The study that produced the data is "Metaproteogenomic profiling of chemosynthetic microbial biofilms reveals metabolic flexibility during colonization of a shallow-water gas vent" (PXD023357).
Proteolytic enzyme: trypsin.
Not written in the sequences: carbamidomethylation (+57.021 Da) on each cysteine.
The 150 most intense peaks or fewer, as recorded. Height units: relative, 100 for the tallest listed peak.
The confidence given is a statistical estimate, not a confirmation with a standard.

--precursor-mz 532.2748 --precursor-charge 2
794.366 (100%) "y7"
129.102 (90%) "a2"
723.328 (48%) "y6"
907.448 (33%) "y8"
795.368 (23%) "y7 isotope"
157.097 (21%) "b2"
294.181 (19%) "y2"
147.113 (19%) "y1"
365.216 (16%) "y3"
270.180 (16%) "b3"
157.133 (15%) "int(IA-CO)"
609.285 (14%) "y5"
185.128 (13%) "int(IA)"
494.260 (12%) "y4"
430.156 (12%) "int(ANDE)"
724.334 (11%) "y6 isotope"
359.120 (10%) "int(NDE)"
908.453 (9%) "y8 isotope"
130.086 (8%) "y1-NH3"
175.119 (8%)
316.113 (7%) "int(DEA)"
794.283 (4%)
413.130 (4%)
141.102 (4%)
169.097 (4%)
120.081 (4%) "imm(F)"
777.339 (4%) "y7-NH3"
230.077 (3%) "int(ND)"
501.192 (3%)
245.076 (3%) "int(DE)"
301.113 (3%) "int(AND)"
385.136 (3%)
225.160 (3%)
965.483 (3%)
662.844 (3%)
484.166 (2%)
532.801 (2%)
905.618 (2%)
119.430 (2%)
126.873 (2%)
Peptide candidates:
* GVIANDEAFK (0.99)
Modified residues: none; Explained intensity: 91%; Bond coverage: 8 of 9; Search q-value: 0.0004; Neutral mass: 1062.535 Da; Residues the ladder does not order: G1-V2